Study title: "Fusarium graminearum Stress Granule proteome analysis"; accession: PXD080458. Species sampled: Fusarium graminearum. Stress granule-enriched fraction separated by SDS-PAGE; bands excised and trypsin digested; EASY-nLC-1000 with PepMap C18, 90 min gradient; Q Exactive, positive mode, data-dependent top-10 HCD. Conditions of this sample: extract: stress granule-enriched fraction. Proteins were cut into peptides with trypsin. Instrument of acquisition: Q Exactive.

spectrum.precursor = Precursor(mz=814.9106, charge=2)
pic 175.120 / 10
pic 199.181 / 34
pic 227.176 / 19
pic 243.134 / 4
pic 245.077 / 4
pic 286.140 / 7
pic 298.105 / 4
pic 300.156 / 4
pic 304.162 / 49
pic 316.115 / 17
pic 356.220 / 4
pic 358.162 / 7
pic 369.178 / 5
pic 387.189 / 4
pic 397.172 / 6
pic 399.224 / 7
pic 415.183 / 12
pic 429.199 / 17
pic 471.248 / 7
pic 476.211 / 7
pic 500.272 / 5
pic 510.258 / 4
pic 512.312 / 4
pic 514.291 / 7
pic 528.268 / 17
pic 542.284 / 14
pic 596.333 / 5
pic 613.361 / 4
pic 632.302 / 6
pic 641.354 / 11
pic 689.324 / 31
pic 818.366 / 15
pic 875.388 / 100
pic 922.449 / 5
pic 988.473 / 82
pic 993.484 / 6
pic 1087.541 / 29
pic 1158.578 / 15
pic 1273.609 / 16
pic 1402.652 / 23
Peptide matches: {"LIEDAVLGEGGVGDER": "99%"}
Mods: none
Calculated monoisotopic mass: 1627.8053 Da
Residues the ladder does not order: G11-V12, G13-D14
Marked peaks: y1 = 175.120 | a2 = 199.181 | b2 = 227.176 | internal IE = 243.134 | internal ED = 245.077 | internal DAV = 286.140 | internal EDA-H2O = 298.105 | internal LGE = 300.156 | y2 = 304.162 | internal EDA = 316.115 | b3 = 356.220 | internal IED = 358.162 | internal DAVL = 399.224 | internal EDAV = 415.183 | internal IEDA = 429.199 | b4 = 471.248 | y4 = 476.211 | a5 = 514.291 | b5 = 542.284 | a6 = 613.361 | y6 = 632.302 | b6 = 641.354 | y7 = 689.324 | y8 = 818.366 | y9 = 875.388 | y10 = 988.473 | y11 = 1087.541 | y12 = 1158.578 | y13 = 1273.609 | y14 = 1402.652